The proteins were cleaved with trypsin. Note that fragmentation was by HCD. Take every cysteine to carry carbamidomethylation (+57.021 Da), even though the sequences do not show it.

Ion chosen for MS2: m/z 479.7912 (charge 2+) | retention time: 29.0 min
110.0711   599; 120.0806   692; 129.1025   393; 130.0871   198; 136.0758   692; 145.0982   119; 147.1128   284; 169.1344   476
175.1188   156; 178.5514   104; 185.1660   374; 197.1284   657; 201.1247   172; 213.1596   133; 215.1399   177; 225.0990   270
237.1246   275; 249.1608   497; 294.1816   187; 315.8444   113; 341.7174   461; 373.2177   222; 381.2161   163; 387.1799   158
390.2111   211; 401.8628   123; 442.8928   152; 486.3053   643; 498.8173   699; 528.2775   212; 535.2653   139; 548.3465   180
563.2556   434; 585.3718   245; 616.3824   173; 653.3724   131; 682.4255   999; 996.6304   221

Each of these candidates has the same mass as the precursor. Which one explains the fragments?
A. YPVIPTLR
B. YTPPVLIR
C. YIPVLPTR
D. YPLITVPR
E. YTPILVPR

C

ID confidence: 0.98
Ion assignments: y6 (682.43); imm. Y (136.08); y4 (486.31); a2 (249.16); y6(2+) (341.72); y5 (585.37); y3 (373.22); y1 (175.12)